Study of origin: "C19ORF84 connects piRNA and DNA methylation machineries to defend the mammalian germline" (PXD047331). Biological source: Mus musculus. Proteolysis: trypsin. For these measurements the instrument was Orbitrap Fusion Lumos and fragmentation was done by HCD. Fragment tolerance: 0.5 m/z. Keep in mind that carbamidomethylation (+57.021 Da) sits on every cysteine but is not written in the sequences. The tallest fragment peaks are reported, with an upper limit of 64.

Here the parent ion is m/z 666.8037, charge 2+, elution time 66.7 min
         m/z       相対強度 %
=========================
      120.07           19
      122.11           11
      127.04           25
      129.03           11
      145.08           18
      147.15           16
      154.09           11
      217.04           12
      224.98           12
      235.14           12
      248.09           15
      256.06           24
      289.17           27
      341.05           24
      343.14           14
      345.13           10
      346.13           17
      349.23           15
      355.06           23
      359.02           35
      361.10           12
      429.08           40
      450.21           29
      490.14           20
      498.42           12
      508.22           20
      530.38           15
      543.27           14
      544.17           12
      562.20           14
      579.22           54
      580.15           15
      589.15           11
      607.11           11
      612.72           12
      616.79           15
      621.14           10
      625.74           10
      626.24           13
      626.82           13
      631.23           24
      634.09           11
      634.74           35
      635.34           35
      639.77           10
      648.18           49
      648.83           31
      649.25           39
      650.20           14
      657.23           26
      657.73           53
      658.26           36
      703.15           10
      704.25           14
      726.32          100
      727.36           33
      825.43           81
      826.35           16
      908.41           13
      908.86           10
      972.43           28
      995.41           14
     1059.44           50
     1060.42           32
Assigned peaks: 147.15 y1, 248.09 y2, 349.23 y3, 450.21 y4, 579.22 y5, 726.32 y6, 825.43 y7, 972.43 y8, 1059.44 y9, 530.38 y9^2+, 145.08 b2, 361.10 b4, 508.22 b5, 607.11 b6, 129.03 y1-18, 562.20 y5-17, 127.04 b2-18, 256.06 b3-18, 343.14 b4-18, 490.14 b5-18, 589.15 b6-18, 657.73 precursor-18^2+, 120.07 F immonium, 580.15 y5 M+1, 727.36 y6 M+1, 826.35 y7 M+1, 1060.42 y9 M+1
ID: GSESM(+15.99)VFETTTK
ID confidence: confident
PTMs: oxidation on M5
Precursor mass error: +1.0 ppm
Matched intensity: 51%
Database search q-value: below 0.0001
Source protein: Nuclear pore complex protein Nup133 (Nup133, Q8R0G9)
Position in protein: 497-508
Taxon: Mus musculus
Precursor neutral mass: 1331.593 Da
Residues the ladder does not order: G1-S2